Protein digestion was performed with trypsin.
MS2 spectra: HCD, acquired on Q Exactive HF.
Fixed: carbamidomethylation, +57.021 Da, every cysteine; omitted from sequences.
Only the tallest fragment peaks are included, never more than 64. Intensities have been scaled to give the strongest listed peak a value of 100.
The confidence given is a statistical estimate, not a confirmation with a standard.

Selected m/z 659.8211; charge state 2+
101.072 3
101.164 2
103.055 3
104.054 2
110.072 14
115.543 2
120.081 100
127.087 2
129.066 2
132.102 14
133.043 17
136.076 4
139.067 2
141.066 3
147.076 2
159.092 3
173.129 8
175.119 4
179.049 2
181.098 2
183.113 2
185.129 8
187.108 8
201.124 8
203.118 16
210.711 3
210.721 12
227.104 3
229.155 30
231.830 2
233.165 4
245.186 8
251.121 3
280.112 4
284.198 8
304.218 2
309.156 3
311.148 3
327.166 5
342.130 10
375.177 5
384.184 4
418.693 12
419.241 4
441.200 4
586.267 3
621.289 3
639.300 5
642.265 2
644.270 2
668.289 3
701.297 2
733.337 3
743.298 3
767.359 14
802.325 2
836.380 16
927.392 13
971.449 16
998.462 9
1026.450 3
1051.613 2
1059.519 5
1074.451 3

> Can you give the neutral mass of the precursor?
1317.628 Da, which is the difference m/z − 1.00728 multiplied by 2.

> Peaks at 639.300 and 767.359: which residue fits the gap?
Here the gap is 128.059, a match for glutamine (Q) with its residue mass of 128.059.

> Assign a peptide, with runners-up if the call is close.
VPEDPTQCFLL
Certainty: 0.99
Lower-ranked matches: none in contention

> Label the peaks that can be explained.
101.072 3 immonium Q
101.164 2 unassigned
103.055 3 unassigned
104.054 2 unassigned
110.072 14 unassigned
115.543 2 unassigned
120.081 100 immonium F
127.087 2 unassigned
129.066 2 unassigned
132.102 14 y1
133.043 17 immonium C(cam)
136.076 4 unassigned
139.067 2 unassigned
141.066 3 unassigned
147.076 2 unassigned
159.092 3 unassigned
173.129 8 unassigned
175.119 4 unassigned
179.049 2 unassigned
181.098 2 unassigned
183.113 2 unassigned
185.129 8 unassigned
187.108 8 unassigned
201.124 8 unassigned
203.118 16 unassigned
210.711 3 unassigned
210.721 12 unassigned
227.104 3 unassigned
229.155 30 unassigned
231.830 2 unassigned
233.165 4 unassigned
245.186 8 y2
251.121 3 unassigned
280.112 4 unassigned
284.198 8 unassigned
304.218 2 unassigned
309.156 3 int(PTQ-18)
311.148 3 unassigned
327.166 5 int(PTQ)
342.130 10 int(PED)
375.177 5 unassigned
384.184 4 unassigned
418.693 12 unassigned
419.241 4 unassigned
441.200 4 b4
586.267 3 unassigned
621.289 3 b6-18
639.300 5 b6
642.265 2 unassigned
644.270 2 unassigned
668.289 3 int(PEDPTQ)
701.297 2 unassigned
733.337 3 unassigned
743.298 3 unassigned
767.359 14 b7
802.325 2 unassigned
836.380 16 unassigned
927.392 13 b8
971.449 16 unassigned
998.462 9 unassigned
1026.450 3 unassigned
1051.613 2 unassigned
1059.519 5 unassigned
1074.451 3 b9

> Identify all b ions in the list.
b4, b6, b7, b8 and b9.